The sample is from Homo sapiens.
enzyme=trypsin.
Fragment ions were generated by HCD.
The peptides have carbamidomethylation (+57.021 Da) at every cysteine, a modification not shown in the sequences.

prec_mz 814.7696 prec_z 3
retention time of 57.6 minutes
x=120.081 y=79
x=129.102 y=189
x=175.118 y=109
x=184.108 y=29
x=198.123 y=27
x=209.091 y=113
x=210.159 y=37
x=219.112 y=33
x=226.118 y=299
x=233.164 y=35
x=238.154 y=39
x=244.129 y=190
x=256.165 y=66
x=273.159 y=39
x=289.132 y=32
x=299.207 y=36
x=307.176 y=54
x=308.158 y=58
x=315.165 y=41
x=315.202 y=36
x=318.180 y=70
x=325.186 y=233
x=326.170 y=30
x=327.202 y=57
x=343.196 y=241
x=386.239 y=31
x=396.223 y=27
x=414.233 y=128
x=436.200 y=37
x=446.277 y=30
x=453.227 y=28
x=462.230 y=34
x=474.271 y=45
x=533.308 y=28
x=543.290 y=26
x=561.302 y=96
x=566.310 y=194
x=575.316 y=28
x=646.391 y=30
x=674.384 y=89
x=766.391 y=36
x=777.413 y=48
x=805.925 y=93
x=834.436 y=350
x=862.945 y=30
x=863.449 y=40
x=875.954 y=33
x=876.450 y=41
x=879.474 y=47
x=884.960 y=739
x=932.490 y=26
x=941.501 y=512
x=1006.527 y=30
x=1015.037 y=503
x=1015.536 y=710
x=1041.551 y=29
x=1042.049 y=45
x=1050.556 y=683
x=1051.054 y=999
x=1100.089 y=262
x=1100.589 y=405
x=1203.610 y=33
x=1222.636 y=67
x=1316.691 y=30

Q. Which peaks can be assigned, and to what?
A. 175.118: y_1 +R | 453.227: y_3 +FM | 566.310: y_4 +I | 766.391: y_6 +AE | 879.474: y_7 +I | 777.413: y_14++ | 805.925: y_15++ +G | 834.436: y_16++ +G | 884.960: y_17++ +T | 941.501: y_18++ +I | 1015.037: y_19++ +F | 1050.556: y_20++ +A | 1100.089: y_21++ +V | 244.129: b_2 +DK | 343.196: b_3 +V | 414.233: b_4 +A | 561.302: b_5 +F | 674.384: b_6 +I | 289.132: y_2-NH3 | 436.200: y_3-NH3 | 1222.636: y_10-NH3 | 875.954: y_17-H2O++ | 876.450: y_17-NH3++ | 932.490: y_18-H2O++ | 1006.527: y_19-NH3++ | 1041.551: y_20-H2O++ | 1042.049: y_20-NH3++ | 226.118: b_2-H2O | 325.186: b_3-H2O | 326.170: b_3-NH3 | 396.223: b_4-H2O | 543.290: b_5-H2O | 315.202: a_3 | 386.239: a_4 | 533.308: a_5 | 646.391: a_6 | 219.112: int AF | 299.207: int KVA | 315.165: int GSGI | 318.180: int VAF | 446.277: int KVAF | 120.081: imm F | 1015.536: y_19++ 13C | 1051.054: y_20++ 13C | 1100.589: y_21++ 13C

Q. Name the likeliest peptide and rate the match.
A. DKVAFITGGGSGIGFRIAEIFMR
Match confidence: 0.99
Alternative assignments: none

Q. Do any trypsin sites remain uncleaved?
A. missed=2; after K2 and R16.

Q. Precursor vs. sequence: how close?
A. Error in ppm: -0.8 (calculated m/z 814.7703).